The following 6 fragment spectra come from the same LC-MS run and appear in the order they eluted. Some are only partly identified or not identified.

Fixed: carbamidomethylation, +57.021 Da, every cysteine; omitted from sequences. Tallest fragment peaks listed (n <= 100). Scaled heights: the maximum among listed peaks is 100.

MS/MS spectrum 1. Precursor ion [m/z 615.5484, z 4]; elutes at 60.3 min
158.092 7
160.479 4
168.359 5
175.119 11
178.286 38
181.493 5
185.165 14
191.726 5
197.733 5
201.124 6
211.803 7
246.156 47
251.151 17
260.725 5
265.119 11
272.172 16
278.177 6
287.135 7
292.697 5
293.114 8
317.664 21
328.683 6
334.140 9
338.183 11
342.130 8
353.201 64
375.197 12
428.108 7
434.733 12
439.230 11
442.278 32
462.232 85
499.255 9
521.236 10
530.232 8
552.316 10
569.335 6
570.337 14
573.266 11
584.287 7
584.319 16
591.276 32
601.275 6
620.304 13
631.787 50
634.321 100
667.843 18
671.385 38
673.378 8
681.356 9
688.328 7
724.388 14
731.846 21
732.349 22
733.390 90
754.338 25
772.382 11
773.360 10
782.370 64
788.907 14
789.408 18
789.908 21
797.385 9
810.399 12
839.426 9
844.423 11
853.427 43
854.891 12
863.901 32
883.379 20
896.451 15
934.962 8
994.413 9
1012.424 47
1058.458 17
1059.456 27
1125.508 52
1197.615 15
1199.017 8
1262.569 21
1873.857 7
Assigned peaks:
1197.615 → y10
667.843 → y11 2+ +H
724.388 → y12 2+ +L
1012.424 → b10
1125.508 → b11 +L
1262.569 → b12 +H
631.787 → b12 2+
688.328 → b13 2+ +I
994.413 → b10-H2O
ID: GFGM[Oxidation]AALNSM[Oxidation]LHIGFSQFELEK, low, 60%; else something else, low, 40%
Observed mass: 2458.164 Da

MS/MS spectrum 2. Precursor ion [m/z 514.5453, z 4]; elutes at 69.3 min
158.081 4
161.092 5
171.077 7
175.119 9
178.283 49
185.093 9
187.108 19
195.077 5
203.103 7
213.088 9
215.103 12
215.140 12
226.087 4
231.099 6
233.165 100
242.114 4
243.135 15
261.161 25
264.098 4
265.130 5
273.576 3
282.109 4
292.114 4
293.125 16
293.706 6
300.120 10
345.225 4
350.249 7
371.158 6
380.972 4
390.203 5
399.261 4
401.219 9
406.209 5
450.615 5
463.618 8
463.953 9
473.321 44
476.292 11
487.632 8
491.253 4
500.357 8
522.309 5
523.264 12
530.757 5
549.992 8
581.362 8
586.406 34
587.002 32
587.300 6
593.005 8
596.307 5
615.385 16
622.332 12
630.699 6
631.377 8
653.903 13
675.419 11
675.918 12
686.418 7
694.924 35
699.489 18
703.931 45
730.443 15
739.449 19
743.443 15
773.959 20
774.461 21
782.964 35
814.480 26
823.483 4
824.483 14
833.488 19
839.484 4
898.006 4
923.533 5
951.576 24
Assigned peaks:
175.119 → y1 +R
345.225 → y3 +IG
473.321 → y4 +K
586.406 → y5 +I
293.706 → y5 2+
699.489 → y6 +I
350.249 → y6 2+
231.099 → b2 +ET
213.088 → b2-H2O
203.103 → a2
ID: ETLAEKVTAFEHIIKIGR, fairly high, 90%
Modifications: none | Calculated monoisotopic mass: 2054.1524 Da | Mass error: -0.2 ppm | Bonds covered: 6 of 17 | Observed mass: 2054.152 Da | Stretches of unproven order: E1-T2, L3-H12, I16-G17

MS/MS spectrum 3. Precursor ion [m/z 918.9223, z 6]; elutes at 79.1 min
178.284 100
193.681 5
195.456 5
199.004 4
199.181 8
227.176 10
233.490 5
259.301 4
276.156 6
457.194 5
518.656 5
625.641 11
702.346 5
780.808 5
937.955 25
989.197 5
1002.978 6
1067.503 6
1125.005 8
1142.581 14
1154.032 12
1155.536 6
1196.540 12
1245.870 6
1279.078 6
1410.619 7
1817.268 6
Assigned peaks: no ion series assigned
ID: unassigned
Observed mass: 5507.490 Da

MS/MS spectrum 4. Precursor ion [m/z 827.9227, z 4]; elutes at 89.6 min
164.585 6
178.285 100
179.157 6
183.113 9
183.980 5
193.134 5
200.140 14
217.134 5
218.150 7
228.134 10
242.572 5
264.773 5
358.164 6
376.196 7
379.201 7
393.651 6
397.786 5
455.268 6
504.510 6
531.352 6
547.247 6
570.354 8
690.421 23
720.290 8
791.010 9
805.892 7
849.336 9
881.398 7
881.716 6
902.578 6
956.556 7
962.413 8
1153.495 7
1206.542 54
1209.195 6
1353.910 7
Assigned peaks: no ion series assigned
ID: no confident match
Observed mass: 3307.662 Da

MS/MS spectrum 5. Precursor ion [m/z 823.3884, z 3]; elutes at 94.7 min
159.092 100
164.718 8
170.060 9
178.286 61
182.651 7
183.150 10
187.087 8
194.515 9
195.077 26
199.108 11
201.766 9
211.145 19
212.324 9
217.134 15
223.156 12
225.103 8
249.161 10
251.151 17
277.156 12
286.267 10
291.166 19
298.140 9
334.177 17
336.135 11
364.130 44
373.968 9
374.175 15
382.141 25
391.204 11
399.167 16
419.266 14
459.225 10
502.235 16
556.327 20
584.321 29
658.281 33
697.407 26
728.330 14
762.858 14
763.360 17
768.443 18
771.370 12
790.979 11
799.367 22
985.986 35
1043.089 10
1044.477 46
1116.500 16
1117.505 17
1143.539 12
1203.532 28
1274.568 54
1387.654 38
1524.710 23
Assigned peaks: no ion series assigned
ID: unidentified
Observed mass: 2467.143 Da

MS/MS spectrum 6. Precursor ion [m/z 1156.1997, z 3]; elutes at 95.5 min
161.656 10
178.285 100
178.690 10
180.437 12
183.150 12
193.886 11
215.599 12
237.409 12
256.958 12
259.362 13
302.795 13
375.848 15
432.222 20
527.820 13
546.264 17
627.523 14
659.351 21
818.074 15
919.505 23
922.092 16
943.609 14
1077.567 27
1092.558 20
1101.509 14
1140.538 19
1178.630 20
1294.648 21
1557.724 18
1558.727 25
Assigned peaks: no ion series assigned
ID: not identified
Observed mass: 3465.577 Da

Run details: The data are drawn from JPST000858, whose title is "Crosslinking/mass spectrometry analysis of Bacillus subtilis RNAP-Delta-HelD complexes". Crosslinking mass spectrometry was used to probe how binding of the delta subunit and HelD reshapes Bacillus subtilis RNA polymerase. RNAP purified from a helD/rpoE deletion strain was assembled alone, with delta, with HelD, or with both. Each complex was crosslinked with sulfo-SDA and analysed unfractionated and as size-exclusion fractions enriched for crosslinked peptides. Recorded for this sample: organism: Bacillus subtilis; material: purified RNA polymerase complex; genotype: RNAP from helD and rpoE (delta) deletion strain; treatment: HelD added; extract: unfractionated digest (10%). The enzyme used for digestion was trypsin. Instrument for these spectra: Orbitrap Fusion Lumos.